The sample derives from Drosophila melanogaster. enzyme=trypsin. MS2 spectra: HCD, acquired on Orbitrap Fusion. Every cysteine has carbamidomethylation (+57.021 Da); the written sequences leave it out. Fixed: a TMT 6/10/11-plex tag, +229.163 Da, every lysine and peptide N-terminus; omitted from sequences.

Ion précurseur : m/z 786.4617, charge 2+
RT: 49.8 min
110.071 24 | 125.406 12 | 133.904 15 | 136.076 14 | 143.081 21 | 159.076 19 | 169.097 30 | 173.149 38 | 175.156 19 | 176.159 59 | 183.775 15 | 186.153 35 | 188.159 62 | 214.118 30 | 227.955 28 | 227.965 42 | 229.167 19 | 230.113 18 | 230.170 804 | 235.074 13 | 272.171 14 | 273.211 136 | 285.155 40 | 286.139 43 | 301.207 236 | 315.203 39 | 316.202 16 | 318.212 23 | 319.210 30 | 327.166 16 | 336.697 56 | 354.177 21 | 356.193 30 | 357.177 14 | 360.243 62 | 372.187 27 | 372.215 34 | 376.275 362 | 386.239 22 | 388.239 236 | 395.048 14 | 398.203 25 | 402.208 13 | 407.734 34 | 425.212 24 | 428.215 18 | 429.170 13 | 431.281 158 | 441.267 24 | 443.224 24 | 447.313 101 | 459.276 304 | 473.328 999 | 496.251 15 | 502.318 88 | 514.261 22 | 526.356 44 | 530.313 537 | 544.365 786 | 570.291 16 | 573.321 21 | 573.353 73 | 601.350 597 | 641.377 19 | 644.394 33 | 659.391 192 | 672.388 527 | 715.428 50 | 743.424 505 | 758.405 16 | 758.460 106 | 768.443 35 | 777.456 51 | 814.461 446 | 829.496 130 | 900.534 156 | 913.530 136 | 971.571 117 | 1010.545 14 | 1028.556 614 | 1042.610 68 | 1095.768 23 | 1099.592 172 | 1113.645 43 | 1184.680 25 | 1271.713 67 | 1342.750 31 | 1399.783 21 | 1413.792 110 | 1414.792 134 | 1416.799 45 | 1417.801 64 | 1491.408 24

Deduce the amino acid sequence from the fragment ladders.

The neutral mass calculated from the precursor m/z 786.4617 and charge 2+ is 1570.909 Da.

The y-ion series, read from the C-terminus, with a start of 19.018 (water plus a proton):
y1 376.275: +357.257 = K(+229.16)
y2 473.328: +97.053 = P
y3 544.365: +71.037 = A
y4 659.391: +115.026 = D
y5 758.460: +99.069 = V
y6 829.496: +71.036 = A
y7 900.534: +71.038 = A
y8 971.571: +71.037 = A
y9 1042.610: +71.039 = A
y10 1113.645: +71.035 = A
y11 1184.680: +71.035 = A
y12 1271.713: +87.033 = S
From the last y ion to the intact peptide (MH+): 300.20 = A with the terminal +229.16

The b series is read from the N-terminus and starts from a proton (1.007):
b1 301.207: +300.200 = A with the terminal +229.16
b2 388.239: +87.032 = S
b3 459.276: +71.037 = A
b4 530.313: +71.037 = A
b5 601.350: +71.037 = A
b6 672.388: +71.038 = A
b7 743.424: +71.036 = A
b8 814.461: +71.037 = A
b9 913.530: +99.069 = V
b10 1028.556: +115.026 = D
b11 1099.592: +71.036 = A
Delta (MH+ - H2O - last b): 454.31 = maybe K(+229.16) + P; order not shown

Matched peptide: ASAAAAAAVDAPK. Calculated mass: 1570.908 Da.

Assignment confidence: high, 99%
Matched peaks: 376.275 -> y1, 473.328 -> y2, 544.365 -> y3, 659.391 -> y4, 758.460 -> y5, 829.496 -> y6, 900.534 -> y7, 971.571 -> y8, 1042.610 -> y9, 1113.645 -> y10, 1184.680 -> y11, 1271.713 -> y12, 301.207 -> b1, 388.239 -> b2, 459.276 -> b3, 530.313 -> b4, 601.350 -> b5, 672.388 -> b6, 743.424 -> b7, 814.461 -> b8, 913.530 -> b9, 1028.556 -> b10, 1099.592 -> b11, 526.356 -> y3-H2O, 641.377 -> y4-H2O, 441.267 -> b3-H2O, 1010.545 -> b10-H2O, 273.211 -> a1, 360.243 -> a2, 431.281 -> a3, 502.318 -> a4, 573.353 -> a5, 644.394 -> a6, 715.428 -> a7, 777.456 -> parent-H2O++, 143.081 -> internal AA, 159.076 -> internal SA, 169.097 -> internal AP, 214.118 -> internal AAA, 230.113 -> internal SAA, 285.155 -> internal AAAA, 286.139 -> internal AVD, 357.177 -> internal AAVD, 230.170 -> intact tag